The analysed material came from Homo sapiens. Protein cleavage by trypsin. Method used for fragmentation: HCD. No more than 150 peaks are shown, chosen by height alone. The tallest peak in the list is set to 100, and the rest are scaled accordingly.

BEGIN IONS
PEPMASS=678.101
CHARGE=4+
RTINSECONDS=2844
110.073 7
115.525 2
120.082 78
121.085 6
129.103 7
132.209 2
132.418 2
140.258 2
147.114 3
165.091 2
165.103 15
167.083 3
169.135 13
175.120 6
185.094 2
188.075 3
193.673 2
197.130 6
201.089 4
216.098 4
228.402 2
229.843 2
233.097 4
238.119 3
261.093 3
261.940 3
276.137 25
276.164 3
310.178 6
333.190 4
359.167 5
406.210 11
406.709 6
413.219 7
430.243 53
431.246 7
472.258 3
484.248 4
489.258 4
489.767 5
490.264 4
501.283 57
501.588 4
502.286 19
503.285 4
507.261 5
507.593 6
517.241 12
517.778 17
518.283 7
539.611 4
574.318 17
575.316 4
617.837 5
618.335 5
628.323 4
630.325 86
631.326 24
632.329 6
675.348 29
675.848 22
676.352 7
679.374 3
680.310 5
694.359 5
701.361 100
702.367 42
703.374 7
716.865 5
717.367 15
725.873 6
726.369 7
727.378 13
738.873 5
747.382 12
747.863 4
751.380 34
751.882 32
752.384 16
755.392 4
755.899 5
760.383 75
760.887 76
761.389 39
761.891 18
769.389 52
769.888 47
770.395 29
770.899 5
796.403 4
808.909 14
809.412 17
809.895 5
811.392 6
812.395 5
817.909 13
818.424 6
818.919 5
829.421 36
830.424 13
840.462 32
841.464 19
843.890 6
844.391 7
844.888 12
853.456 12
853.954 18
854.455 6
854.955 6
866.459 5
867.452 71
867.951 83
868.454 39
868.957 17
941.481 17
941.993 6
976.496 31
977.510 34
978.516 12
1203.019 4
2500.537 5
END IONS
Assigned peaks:
- immonium H, 110.073
- immonium F, 120.082
- immonium F isotope, 121.085
- internal-SP-18, 167.083
- internal-PV-28, 169.135
- y1, 175.120
- internal-SP, 185.094
- internal-PV, 197.130
- internal-AE, 201.089
- internal-FQ, 276.137
- y3, 333.190
- b3, 359.167
- y8-18^2+, 406.210
- y8-18^2+ isotope, 406.709
- y4-17, 413.219
- y4, 430.243
- y4 isotope, 431.246
- internal-PVFQ, 472.258
- b14^3+, 484.248
- y5, 501.283
- y5 isotope, 502.286
- y5 2nd isotope, 503.285
- b5, 517.241
- b10^2+, 517.778
- b10^2+ isotope, 518.283
- b11^2+, 574.318
- b12^2+, 617.837
- b12^2+ isotope, 618.335
- y6, 630.325
- y6 isotope, 631.326
- y6 2nd isotope, 632.329
- b13^2+, 675.348
- b13^2+ isotope, 675.848
- b13^2+ 2nd isotope, 676.352
- y7, 701.361
- y7 isotope, 702.367
- y7 2nd isotope, 703.374
- b14-18^2+, 716.865
- b14-17^2+, 717.367
- b14^2+, 725.873
- b14^2+ isotope, 726.369
- b7, 727.378
- y22^3+, 755.392
- b15-18^2+, 760.383
- b15-18^2+ isotope, 760.887
- b15-18^2+ 2nd isotope, 761.389
- b15-18^2+ 3rd isotope, 761.891
- b15^2+, 769.389
- b15^2+ isotope, 769.888
- b15^2+ 2nd isotope, 770.395
- b15^2+ 3rd isotope, 770.899
- b16-18^2+, 808.909
- b16-18^2+ isotope, 809.412
- b16^2+, 817.909
- y8, 829.421
- y8 isotope, 830.424
- b8, 840.462
- b8 isotope, 841.464
- b17^2+, 867.452
- b17^2+ isotope, 867.951
- b17^2+ 2nd isotope, 868.454
- b17^2+ 3rd isotope, 868.957
- y9, 976.496
Likeliest peptide: RSN[+0.9840]SAPLIHGLSDTSPVFQAEAPSAR - 0.99
Modifications: deamidation on N3; Calculated mass: 2708.3518 Da; Backbone bonds with an ion: 20 of 25; Species: Homo sapiens; Observed mass: 2708.375 Da